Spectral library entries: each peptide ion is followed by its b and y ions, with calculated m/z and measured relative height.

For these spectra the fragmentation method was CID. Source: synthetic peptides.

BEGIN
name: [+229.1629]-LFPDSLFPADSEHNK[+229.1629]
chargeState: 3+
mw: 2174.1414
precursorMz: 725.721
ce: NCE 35
{1548.778, 10} b12
{1332.704, 13} b10
{1273.637, 6} y9
{1217.677, 3} b9
{1126.569, 52} y8
{1049.587, 81} b7
{1029.516, 6} y7
{958.479, 16} y6
{916.954, 39} y14++
{902.518, 58} b6
{900.444, 42} b14++
{843.452, 77} y5
{794.894, 10} y12++
{789.434, 29} b5
{756.420, 13} y4
{737.380, 29} y11++
{702.402, 68} b4
{693.864, 68} y10++
{637.322, 45} y9++
{627.378, 52} y3
{587.375, 13} b3
{563.788, 100} y8++
{515.262, 13} y7++
{490.323, 84} b2
{479.743, 10} y6++
{422.230, 23} y5++
{378.714, 6} y4++
{376.276, 87} y1
{343.254, 32} b1
{314.192, 26} y3++
END

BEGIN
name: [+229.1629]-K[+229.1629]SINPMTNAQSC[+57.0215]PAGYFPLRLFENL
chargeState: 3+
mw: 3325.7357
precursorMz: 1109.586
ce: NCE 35
{1982.979, 4} y17
{1911.942, 10} y16
{1790.929, 7} b12
{1783.884, 22} y15
{1696.852, 16} y14
{1630.899, 10} b11
{1543.867, 15} b10
{1541.306, 10} b23++
{1536.821, 79} y13
{1476.785, 23} b22++
{1439.768, 8} y12
{1415.808, 23} b9
{1403.251, 40} b21++
{1370.665, 8} y24++
{1368.731, 40} y11
{1346.709, 30} b20++
{1344.771, 16} b8
{1311.710, 15} y10
{1270.607, 1} y22++
{1268.658, 15} b19++
{1230.728, 16} b7
{1213.585, 16} y21++
{1212.116, 1} b18++
{1165.059, 19} y20++
{1163.590, 77} b17++
{1148.646, 59} y9
{1129.680, 15} b6
{1090.056, 36} b16++
{1049.015, 3} y18++
{1008.524, 38} b15++
{1001.578, 93} y8
{998.640, 3} b5
{991.993, 3} y17++
{980.013, 56} b14++
{956.475, 26} y16++
{944.495, 4} b13++
{904.525, 4} y7
{901.587, 63} b4
{895.968, 74} b12++
{892.445, 5} y15++
{848.929, 4} y14++
{815.953, 34} b11++
{791.441, 16} y6
{787.544, 14} b3
{772.437, 100} b10++
{768.914, 14} y13++
{708.408, 40} b9++
{674.460, 8} b2
{672.889, 33} b8++
{656.358, 3} y10++
{635.340, 1} y5
{615.868, 18} b7++
{587.428, 10} b1
{565.344, 21} b6++
{522.256, 1} y4
{499.824, 14} b5++
{451.297, 26} b4++
{394.276, 4} b3++
END

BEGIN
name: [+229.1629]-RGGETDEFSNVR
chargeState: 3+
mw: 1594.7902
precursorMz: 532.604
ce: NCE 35
{974.474, 1} b7
{967.448, 6} y8
{866.400, 5} y7
{845.431, 2} b6
{751.373, 38} y6
{711.347, 9} b11++
{661.812, 42} b10++
{629.357, 1} b4
{622.331, 24} y5
{605.770, 4} y11++
{604.791, 6} b9++
{561.275, 9} b8++
{500.314, 1} b3
{487.741, 19} b7++
{484.228, 1} y8++
{475.262, 20} y4
{423.219, 100} b6++
{388.230, 4} y3
{365.706, 3} b5++
{315.182, 13} b4++
{274.187, 2} y2
{250.661, 1} b3++
{175.119, 5} y1
END

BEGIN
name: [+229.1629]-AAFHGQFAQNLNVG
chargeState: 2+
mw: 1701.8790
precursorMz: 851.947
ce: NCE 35
{1414.743, 1} b11
{1402.686, 1} y13
{1301.659, 2} b10
{1187.616, 6} b9
{1184.581, 1} y11
{1059.557, 5} b8
{1047.522, 2} y10
{988.520, 7} b7
{841.452, 3} b6
{814.431, 100} b13++
{764.897, 44} b12++
{715.373, 4} y7
{713.393, 2} b5
{707.875, 43} b11++
{701.847, 3} y13++
{656.372, 6} b4
{651.333, 16} b10++
{644.336, 4} y6
{594.312, 4} b9++
{530.282, 4} b8++
{519.313, 2} b3
{516.278, 1} y5
{494.764, 2} b7++
{372.244, 2} b2
{301.207, 1} b1
END

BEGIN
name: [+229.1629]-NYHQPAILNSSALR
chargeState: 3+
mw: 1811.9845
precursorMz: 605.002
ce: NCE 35
{1053.568, 1} b7
{1041.605, 51} y10
{944.552, 5} y9
{873.515, 21} y8
{819.944, 7} b13++
{772.394, 53} b4
{763.402, 7} b12++
{760.431, 34} y7
{735.397, 4} y13++
{727.883, 4} b11++
{684.367, 3} b10++
{653.865, 2} y12++
{647.347, 30} y6
{644.335, 41} b3
{640.851, 7} b9++
{585.336, 80} y11++
{583.830, 27} b8++
{533.304, 12} y5
{527.288, 40} b7++
{521.306, 67} y10++
{507.276, 14} b2
{472.780, 3} y9++
{470.746, 47} b6++
{446.272, 5} y4
{435.227, 5} b5++
{386.701, 100} b4++
{359.240, 3} y3
{344.213, 4} b1
{322.671, 10} b3++
{288.203, 2} y2
{175.119, 1} y1
END

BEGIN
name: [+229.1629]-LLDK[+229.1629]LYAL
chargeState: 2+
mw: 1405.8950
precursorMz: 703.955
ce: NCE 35
{1064.655, 16} y7
{1041.707, 1} b5
{951.571, 16} y6
{928.623, 1} b4
{836.544, 60} y5
{638.407, 85} b7++
{602.889, 100} b6++
{571.365, 67} b3
{521.357, 39} b5++
{476.289, 1} y6++
{464.815, 18} b4++
{456.338, 7} b2
{343.254, 10} b1
END

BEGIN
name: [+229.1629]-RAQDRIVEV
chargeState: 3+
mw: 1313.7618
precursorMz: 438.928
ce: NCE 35
{615.382, 40} y5
{599.349, 60} b8++
{428.751, 40} b5++
{350.701, 100} b4++
{229.158, 60} b2++
END

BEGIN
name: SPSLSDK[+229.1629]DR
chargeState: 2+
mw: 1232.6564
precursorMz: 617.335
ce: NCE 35
{1059.552, 67} b8
{1049.579, 5} y7
{962.547, 6} y6
{944.525, 5} b7
{849.463, 13} y5
{762.431, 6} y4
{647.404, 22} y3
{587.267, 63} b6
{573.819, 40} y8++
{530.280, 11} b8++
{525.293, 100} y7++
{481.777, 10} y6++
{472.240, 6} b5
{425.235, 6} y5++
{385.208, 4} b4
{381.719, 5} y4++
{290.146, 3} y2
{272.124, 4} b3
{185.092, 2} b2
{175.119, 10} y1
END

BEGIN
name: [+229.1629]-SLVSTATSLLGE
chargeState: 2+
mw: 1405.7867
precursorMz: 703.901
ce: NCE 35
{1202.719, 6} b10
{1090.599, 50} y11
{1089.635, 100} b9
{977.515, 22} y10
{976.551, 33} b8
{889.519, 44} b7
{878.447, 33} y9
{791.415, 11} y8
{788.472, 50} b6
{717.434, 17} b5
{619.330, 39} y6
{616.387, 44} b4
{529.355, 61} b3
{518.282, 22} y5
{431.250, 22} y4
{430.286, 11} b2
{318.166, 39} y3
END

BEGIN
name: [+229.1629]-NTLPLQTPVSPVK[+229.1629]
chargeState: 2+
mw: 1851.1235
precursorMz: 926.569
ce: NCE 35
{1508.925, 7} y12
{1476.862, 7} b12
{1294.793, 100} y10
{1280.741, 14} b10
{1193.709, 14} b9
{1084.656, 7} y8
{997.588, 36} b7
{956.598, 29} y7
{896.540, 50} b6
{855.550, 64} y6
{768.482, 21} b5
{659.429, 29} y4
{572.397, 36} y3
{558.345, 64} b3
{445.261, 29} b2
{376.276, 29} y1
{344.213, 14} b1
END

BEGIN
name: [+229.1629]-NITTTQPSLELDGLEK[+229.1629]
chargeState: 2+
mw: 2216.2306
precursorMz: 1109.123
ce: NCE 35
{1874.032, 3} y15
{1841.969, 5} b15
{1760.948, 9} y14
{1712.927, 3} b14
{1659.900, 8} y13
{1599.843, 1} b13
{1558.853, 9} y12
{1542.821, 39} b12
{1457.805, 7} y11
{1427.794, 4} b11
{1329.746, 99} y10
{1314.710, 12} b10
{1232.694, 6} y9
{1185.668, 4} b9
{1145.661, 5} y8
{1072.584, 4} b8
{1032.578, 12} y7
{985.552, 2} b7
{903.535, 22} y6
{888.499, 68} b6
{790.451, 14} y5
{760.440, 19} b5
{675.424, 100} y4
{659.393, 15} b4
{618.402, 2} y3
{558.345, 14} b3
{505.318, 7} y2
{457.297, 15} b2
{376.276, 13} y1
{344.213, 9} b1
END

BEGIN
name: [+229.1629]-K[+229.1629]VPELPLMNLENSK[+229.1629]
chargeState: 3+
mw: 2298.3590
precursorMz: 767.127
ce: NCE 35
{1613.877, 2} y12
{1387.782, 3} y10
{1366.853, 4} b8
{1274.698, 15} y9
{1235.813, 5} b7
{1177.645, 4} y8
{1064.561, 18} y7
{1025.676, 34} b5
{962.553, 11} b13++
{933.520, 33} y6
{919.036, 18} b12++
{912.592, 11} b4
{862.015, 48} b11++
{819.477, 21} y5
{807.442, 3} y12++
{797.494, 54} b10++
{783.549, 7} b3
{758.916, 1} y11++
{740.952, 100} b9++
{706.393, 54} y4
{694.394, 5} y10++
{686.497, 18} b2
{683.930, 55} b8++
{637.852, 20} y9++
{618.410, 56} b7++
{587.428, 8} b1
{577.351, 39} y3
{561.868, 20} b6++
{532.784, 1} y7++
{513.342, 40} b5++
{463.308, 16} y2
{456.800, 48} b4++
{376.276, 10} y1
{343.752, 6} b2++
{294.218, 3} b1++
END